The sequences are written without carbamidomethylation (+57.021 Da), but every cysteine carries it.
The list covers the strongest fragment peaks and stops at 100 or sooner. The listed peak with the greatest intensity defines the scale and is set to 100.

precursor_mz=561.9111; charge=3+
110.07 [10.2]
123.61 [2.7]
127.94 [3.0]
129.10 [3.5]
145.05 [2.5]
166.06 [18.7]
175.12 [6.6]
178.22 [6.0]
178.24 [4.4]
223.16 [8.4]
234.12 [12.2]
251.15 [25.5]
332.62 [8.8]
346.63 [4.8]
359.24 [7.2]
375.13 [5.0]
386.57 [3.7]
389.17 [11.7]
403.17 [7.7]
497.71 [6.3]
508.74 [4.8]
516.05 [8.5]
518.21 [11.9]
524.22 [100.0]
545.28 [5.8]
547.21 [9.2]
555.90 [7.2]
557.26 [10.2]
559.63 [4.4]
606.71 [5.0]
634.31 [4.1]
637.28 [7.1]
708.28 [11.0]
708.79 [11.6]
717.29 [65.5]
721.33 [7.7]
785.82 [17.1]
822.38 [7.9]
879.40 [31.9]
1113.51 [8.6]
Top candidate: IHCCPHGTSCDLAR
Confidence: almost certain
Molecular formula: C66H106N24O22S3
Theoretical neutral mass: 1682.7076 Da
Share of listed intensity explained: 72%
Cleavages seen: 11 of 13
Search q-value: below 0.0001
Order taken from the database: C10-D11, L12-A13
Matched peaks:
* 175.12 = y1
* 359.24 = y3
* 634.31 = y5
* 721.33 = y6
* 822.38 = y7
* 879.40 = y8
* 508.74 = y9++
* 1113.51 = y10
* 557.26 = y10++
* 637.28 = y11++
* 717.29 = y12++
* 785.82 = y13++
* 524.22 = y13+++
* 251.15 = b2
* 403.17 = b6++
* 708.28 = y12-H2O++
* 708.79 = y12-NH3++
* 223.16 = a2
* 555.90 = prec-H2O+++
* 110.07 = Imm-H

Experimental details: Protein digestion was performed with trypsin. Precursors were fragmented using HCD; instrument: Orbitrap Fusion Lumos.